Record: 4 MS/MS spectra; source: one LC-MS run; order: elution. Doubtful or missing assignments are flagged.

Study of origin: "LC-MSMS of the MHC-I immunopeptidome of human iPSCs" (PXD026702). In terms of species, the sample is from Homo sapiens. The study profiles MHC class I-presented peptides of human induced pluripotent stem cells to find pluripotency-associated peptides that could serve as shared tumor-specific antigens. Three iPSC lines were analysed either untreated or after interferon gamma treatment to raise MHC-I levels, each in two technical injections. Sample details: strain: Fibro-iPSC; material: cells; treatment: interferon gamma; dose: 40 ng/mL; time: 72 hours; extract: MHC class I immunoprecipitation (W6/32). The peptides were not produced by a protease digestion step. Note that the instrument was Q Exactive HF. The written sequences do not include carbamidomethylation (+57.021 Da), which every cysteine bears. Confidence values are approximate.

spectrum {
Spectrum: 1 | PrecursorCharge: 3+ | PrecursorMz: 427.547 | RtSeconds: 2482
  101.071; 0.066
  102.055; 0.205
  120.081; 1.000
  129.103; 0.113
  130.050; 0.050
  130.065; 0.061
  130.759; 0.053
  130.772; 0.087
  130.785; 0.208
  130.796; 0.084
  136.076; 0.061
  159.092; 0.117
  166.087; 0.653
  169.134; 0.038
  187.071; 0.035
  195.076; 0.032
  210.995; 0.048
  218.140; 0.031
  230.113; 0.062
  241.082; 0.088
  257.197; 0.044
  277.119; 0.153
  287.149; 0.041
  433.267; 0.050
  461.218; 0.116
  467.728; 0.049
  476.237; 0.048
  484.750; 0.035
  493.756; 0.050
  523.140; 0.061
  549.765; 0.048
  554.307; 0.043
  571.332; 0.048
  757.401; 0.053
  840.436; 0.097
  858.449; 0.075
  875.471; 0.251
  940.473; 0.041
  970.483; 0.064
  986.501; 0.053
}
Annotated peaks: [(120.081, "Imm-F"), (166.087, "y1"), (102.055, "Imm-E"), (277.119, "y2-H2O"), (159.092, "Imm-W"), (129.103, "b2^2+"), (840.436, "b7-H2O"), (858.449, "b7"), (101.071, "Imm-Q"), (230.113, "TQ internal"), (757.401, "b6"), (986.501, "b8"), (493.756, "b8^2+"), (571.332, "b4"), (549.765, "b9-NH3^2+"), (257.197, "b2"), (554.307, "b4-NH3"), (484.750, "b8-H2O^2+"), (187.071, "GE internal")]
Call: KKWQGETQEF (very high, 99%)
Modifications: none
Calculated mass: 1279.6197 Da
Backbone bonds with an ion: 6 of 9
Observed mass: 1279.619 Da

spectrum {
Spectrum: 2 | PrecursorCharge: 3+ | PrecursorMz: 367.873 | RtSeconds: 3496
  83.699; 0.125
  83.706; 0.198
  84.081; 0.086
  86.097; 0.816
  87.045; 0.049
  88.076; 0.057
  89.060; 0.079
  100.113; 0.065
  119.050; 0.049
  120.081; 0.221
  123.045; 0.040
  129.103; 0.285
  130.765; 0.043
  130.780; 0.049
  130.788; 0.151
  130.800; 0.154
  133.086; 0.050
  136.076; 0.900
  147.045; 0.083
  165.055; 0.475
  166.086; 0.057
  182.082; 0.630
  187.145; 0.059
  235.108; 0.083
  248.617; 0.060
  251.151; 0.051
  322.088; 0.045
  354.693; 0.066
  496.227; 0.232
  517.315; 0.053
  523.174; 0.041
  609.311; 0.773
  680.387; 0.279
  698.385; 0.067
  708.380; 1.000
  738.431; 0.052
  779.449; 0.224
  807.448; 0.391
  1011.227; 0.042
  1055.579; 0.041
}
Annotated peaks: [(708.380, "b6"), (136.076, "Imm-Y"), (86.097, "Imm-L/I"), (609.311, "b5"), (182.082, "y1"), (807.448, "b7"), (680.387, "a6"), (496.227, "b4"), (779.449, "a7"), (354.693, "b6^2+"), (248.617, "b4^2+")]
Call: RHSDIVVLY (very high, 99%)
Modifications: none
Calculated mass: 1100.5978 Da
Backbone bonds with an ion: 5 of 8
Observed mass: 1100.597 Da

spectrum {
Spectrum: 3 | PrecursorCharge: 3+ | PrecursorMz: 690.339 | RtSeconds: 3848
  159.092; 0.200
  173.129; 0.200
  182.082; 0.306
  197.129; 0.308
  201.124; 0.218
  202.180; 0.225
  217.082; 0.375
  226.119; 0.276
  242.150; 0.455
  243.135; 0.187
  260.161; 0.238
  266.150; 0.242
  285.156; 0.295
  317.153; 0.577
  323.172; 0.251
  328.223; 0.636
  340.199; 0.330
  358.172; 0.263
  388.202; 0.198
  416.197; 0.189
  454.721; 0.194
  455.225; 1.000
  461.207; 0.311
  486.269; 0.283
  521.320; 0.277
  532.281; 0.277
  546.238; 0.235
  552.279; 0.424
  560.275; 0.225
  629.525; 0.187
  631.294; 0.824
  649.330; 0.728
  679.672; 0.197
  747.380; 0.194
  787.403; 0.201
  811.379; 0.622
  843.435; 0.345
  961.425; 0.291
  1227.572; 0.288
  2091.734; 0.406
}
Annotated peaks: [(455.225, "y4"), (649.330, "y6"), (552.279, "y5"), (843.435, "y8"), (285.156, "b4"), (961.425, "b10"), (486.269, "PPPPP internal"), (358.172, "y3"), (323.172, "PPQ internal"), (266.150, "PPA internal"), (546.238, "PPFGM[+15.9949] internal"), (388.202, "a5"), (416.197, "b5")]
Call: GVAGMPPFGM[+15.9949]PPAPPPPPPQN (high, 90%)
Modifications: oxidation on M10
Calculated mass: 2067.9910 Da
Backbone bonds with an ion: 8 of 20
Observed mass: 2067.995 Da

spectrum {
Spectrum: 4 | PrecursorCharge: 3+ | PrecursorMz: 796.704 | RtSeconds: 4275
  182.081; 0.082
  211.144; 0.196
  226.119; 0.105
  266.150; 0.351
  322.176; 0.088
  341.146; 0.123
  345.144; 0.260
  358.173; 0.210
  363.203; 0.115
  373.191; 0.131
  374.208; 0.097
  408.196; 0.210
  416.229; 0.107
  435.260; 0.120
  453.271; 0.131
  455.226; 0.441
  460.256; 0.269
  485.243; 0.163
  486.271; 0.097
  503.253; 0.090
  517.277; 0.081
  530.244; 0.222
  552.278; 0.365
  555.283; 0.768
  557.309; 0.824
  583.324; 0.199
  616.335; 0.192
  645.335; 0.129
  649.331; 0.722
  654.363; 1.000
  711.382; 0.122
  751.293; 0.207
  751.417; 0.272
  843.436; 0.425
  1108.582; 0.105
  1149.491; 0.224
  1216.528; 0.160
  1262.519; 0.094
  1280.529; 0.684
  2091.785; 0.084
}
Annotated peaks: [(557.309, "PPAPPP internal"), (649.331, "y6"), (1280.529, "b13"), (455.226, "y4"), (843.436, "y8"), (552.278, "y5"), (266.150, "PPA internal"), (460.256, "PPAPP internal"), (1149.491, "b12"), (530.244, "PPFGM internal"), (358.173, "y3"), (751.293, "b8"), (583.324, "PPPPPP internal"), (1216.528, "b13-CH4SO"), (341.146, "y3-NH3"), (363.203, "PPAP internal"), (1108.582, "y11"), (486.271, "PPPPP internal"), (1262.519, "b13-H2O"), (517.277, "PPPPQ internal")]
Call: MGMGVAGM[+15.9949]PPFGMPPAPPPPPPQN (low, 40%); MGM[+15.9949]GVAGMPPFGMPPAPPPPPPQN (low, 40%); M[+15.9949]GMGVAGMPPFGMPPAPPPPPPQN (very low, 10%)
Observed mass: 2387.090 Da